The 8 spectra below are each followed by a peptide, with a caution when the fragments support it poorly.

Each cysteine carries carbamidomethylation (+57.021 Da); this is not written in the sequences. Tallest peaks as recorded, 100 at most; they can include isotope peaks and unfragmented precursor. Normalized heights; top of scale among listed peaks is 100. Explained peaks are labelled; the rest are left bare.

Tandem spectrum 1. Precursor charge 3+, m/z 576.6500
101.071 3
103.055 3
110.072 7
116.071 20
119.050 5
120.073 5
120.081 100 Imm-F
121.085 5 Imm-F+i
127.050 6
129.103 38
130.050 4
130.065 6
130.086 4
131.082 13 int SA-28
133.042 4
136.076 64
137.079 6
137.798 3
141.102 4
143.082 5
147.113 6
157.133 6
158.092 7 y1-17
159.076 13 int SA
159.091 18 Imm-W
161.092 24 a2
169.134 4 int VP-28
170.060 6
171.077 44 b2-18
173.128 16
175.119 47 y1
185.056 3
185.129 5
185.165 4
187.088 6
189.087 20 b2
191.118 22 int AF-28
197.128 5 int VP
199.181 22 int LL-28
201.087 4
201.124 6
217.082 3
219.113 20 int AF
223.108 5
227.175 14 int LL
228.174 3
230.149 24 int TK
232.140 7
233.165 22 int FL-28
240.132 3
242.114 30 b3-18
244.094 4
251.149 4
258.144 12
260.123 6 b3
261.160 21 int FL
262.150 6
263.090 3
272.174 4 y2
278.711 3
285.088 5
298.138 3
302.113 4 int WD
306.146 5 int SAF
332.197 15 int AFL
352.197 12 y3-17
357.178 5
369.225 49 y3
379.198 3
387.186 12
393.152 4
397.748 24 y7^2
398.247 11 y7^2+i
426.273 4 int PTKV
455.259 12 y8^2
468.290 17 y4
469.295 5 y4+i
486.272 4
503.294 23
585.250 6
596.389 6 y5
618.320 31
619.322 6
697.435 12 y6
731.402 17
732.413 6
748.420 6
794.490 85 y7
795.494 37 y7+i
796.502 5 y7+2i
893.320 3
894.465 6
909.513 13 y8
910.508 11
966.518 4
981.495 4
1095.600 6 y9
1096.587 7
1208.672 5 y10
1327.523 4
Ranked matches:
#1 TSAFLLWDPTKVPPR	highly likely, 90%
Formula: C82H126N20O21; Share of listed intensity explained: 63%; Order taken from the database: T1-S2, F4-L5

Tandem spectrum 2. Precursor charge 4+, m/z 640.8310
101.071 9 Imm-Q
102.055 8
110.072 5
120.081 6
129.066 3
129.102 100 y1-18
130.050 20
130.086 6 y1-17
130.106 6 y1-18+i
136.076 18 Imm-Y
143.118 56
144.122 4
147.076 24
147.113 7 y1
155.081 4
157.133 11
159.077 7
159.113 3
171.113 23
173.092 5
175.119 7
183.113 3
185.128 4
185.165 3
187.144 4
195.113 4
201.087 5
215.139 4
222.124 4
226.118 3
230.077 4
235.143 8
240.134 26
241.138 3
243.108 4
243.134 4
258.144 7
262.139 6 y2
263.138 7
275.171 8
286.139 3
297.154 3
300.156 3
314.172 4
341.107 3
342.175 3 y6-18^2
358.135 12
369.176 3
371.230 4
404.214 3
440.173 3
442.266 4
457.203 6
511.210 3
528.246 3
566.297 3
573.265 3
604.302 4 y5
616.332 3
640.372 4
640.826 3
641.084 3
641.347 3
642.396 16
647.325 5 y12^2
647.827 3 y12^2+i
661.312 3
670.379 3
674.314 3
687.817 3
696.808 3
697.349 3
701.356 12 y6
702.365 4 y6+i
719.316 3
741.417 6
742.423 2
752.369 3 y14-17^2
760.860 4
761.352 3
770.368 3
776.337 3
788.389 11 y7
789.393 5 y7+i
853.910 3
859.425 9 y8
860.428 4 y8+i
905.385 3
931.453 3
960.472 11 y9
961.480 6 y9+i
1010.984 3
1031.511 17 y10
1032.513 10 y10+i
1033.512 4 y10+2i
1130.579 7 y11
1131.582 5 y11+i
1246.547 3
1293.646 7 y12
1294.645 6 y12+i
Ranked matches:
#1 LQRSRAVDNQVYVATASPARDDK	highly likely, 90%
Formula: C107H178N36O37; Share of listed intensity explained: 39%; Order taken from the database: L1-V11, A19-D21

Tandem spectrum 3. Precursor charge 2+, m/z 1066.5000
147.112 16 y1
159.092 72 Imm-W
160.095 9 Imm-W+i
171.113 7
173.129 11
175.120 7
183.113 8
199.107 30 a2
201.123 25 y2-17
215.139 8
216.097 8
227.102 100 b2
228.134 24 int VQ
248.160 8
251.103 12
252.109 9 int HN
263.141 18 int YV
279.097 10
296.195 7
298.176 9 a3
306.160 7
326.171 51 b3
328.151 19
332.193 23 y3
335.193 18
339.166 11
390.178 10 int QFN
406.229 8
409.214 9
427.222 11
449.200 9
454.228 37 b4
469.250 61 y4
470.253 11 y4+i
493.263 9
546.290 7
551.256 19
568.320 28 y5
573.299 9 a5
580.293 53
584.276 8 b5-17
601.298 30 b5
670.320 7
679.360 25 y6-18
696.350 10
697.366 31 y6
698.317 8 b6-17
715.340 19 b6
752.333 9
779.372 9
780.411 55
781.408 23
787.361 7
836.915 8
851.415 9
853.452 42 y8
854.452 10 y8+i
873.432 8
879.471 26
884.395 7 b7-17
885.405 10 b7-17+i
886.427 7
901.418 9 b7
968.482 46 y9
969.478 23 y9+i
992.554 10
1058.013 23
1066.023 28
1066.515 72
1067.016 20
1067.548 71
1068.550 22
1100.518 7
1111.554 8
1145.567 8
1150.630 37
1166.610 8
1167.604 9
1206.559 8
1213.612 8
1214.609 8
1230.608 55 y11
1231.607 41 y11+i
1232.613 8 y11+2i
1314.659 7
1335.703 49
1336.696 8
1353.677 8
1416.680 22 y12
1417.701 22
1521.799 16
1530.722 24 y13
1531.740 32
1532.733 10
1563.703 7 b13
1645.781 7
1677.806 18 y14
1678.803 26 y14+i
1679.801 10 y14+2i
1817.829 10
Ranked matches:
#1 PEVQFNWYVDGVEVHNAK isolated at M+1	highly likely, 90%
Formula: C98H139N25O29; Share of listed intensity explained: 51%; Order taken from the database: P1-E2, Y8-V9, G11-V12, N16-A17

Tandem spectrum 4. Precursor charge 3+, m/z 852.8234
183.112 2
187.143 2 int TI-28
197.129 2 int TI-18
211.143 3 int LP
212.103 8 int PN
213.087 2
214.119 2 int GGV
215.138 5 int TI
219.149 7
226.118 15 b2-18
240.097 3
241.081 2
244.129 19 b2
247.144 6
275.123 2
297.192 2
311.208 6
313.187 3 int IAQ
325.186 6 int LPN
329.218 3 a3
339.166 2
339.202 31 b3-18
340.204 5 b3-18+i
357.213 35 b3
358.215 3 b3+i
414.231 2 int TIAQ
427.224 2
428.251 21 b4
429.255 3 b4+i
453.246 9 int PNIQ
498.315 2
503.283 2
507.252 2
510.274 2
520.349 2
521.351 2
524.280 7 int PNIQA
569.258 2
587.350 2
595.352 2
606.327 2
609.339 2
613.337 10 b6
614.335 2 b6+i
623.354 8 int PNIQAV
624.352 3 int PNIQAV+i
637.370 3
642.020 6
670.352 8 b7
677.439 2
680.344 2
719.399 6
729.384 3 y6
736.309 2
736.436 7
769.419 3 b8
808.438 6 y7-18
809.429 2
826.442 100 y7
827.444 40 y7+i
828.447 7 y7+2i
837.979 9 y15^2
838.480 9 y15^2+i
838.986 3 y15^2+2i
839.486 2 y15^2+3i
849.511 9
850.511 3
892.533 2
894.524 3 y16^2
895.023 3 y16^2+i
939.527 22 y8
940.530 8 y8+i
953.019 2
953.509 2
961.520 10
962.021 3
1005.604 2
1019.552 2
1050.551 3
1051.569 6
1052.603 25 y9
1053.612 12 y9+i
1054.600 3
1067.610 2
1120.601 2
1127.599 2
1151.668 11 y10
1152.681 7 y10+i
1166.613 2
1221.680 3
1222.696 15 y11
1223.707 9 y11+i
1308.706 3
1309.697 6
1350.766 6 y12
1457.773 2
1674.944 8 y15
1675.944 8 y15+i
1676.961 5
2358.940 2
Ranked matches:
#1 (carb)-VTIAQGGVLPNIQAVLLPKKTESH	almost certain, 99%
Formula: C114H194N32O34; Share of listed intensity explained: 76%; Order taken from the database: V1-T2, Q5-G6, P10-I12, K19-H24

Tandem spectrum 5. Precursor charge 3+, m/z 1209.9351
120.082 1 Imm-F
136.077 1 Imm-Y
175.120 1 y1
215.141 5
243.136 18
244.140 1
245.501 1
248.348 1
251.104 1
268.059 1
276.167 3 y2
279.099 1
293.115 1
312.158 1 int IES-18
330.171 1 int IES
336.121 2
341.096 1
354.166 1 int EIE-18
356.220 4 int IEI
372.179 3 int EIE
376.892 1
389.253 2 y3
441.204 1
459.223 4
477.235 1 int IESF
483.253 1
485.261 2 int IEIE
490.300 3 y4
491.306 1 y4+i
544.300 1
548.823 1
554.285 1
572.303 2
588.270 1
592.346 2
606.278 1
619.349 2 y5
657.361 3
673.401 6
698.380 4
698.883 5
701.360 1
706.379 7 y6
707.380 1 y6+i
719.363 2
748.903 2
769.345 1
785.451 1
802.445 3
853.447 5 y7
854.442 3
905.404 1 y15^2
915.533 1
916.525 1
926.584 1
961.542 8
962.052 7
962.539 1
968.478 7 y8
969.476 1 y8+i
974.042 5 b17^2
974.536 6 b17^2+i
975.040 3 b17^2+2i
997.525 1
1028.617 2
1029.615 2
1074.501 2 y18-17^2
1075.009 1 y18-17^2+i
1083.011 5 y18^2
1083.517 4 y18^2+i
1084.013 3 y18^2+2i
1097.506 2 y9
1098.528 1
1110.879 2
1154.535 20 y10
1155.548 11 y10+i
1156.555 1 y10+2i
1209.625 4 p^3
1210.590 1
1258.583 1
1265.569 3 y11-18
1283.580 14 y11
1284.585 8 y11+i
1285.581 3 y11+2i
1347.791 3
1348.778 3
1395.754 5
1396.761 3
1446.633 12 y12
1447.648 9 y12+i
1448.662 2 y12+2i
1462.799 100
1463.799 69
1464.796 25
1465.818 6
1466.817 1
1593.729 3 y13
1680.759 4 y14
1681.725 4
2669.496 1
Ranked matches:
#1 KAKRALSSQHQARIEIESFYEGEDFSETLTR isolated at M+1	more likely than not, 70%
#2 KAKRALSSQHQ(deam)ARIEIESFYEGEDFSETLTR	less likely, 10%
#3 KAKRALSSQ(deam)HQARIEIESFYEGEDFSETLTR	less likely, 10%

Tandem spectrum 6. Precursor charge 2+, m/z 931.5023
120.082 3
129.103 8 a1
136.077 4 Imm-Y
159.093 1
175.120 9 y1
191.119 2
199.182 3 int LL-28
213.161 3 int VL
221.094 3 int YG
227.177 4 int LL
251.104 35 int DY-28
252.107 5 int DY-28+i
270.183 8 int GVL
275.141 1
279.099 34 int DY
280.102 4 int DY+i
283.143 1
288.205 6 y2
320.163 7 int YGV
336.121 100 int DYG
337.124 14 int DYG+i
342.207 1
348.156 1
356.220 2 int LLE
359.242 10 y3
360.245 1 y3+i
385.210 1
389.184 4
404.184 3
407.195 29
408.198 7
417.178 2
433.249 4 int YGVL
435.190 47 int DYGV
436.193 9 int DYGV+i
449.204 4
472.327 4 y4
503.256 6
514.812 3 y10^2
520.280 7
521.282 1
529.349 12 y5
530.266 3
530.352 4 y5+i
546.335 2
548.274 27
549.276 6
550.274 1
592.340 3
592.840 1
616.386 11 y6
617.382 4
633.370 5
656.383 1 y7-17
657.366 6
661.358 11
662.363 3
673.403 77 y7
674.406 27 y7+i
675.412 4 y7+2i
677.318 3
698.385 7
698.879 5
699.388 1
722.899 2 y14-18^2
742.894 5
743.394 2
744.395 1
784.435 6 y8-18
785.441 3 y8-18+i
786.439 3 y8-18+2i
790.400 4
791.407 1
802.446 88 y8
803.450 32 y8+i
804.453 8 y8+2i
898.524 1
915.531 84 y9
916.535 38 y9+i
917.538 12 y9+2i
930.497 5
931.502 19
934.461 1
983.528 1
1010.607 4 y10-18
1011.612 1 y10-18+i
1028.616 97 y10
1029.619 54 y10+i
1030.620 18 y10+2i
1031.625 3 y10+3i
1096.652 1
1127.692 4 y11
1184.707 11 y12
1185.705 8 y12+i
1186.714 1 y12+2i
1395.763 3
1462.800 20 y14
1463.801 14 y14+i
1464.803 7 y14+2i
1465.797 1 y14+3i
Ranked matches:
#1 (carb)-ISRDYGVLLEGSGLALR	highly likely, 90%
Formula: C81H136N24O26; Share of listed intensity explained: 82%; Order taken from the database: I1-R3, D4-Y5

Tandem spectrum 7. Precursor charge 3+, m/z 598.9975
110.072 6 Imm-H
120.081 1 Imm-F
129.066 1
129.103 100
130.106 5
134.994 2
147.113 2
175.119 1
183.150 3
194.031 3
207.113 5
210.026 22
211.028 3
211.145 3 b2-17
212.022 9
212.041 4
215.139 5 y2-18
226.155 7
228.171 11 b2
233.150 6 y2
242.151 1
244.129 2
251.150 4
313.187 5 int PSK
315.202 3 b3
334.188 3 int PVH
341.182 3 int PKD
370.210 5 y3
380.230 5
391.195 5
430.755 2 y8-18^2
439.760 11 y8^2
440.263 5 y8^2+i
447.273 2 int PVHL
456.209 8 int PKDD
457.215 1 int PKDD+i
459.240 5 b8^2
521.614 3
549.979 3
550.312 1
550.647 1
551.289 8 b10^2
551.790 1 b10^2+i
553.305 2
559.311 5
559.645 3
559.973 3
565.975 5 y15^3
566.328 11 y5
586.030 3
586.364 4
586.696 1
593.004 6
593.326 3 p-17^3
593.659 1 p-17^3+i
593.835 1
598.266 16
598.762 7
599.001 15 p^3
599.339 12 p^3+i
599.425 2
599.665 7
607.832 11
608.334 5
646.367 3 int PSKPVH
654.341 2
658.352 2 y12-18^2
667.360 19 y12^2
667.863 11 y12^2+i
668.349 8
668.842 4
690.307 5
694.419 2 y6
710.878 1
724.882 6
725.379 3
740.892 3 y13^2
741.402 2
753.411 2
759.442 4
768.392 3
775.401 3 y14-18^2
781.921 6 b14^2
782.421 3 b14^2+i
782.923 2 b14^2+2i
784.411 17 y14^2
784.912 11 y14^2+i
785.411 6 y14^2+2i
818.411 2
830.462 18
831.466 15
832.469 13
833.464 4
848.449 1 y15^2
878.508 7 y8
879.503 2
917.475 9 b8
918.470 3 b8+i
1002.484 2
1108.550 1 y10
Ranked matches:
#1 VKSFPKDDPSKPVHLT	almost certain, 99%
Formula: C82H131N21O24; Share of listed intensity explained: 41%; Order taken from the database: P5-K6, P9-S10, P12-V13, L15-T16

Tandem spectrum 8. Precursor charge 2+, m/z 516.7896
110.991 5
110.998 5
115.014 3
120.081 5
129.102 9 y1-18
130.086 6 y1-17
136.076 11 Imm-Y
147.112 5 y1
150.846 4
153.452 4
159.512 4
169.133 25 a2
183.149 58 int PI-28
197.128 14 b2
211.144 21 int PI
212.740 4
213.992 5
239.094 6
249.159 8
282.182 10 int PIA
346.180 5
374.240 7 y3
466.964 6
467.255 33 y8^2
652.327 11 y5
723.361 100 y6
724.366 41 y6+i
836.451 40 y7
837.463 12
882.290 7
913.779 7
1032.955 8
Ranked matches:
#1 VPIAYDNIK	almost certain, 99%
Formula: C48H77N11O14; Share of listed intensity explained: 80%; Order taken from the database: Y5-D6, N7-I8

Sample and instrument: The sample was taken from Homo sapiens. Ion dissociation was performed by HCD.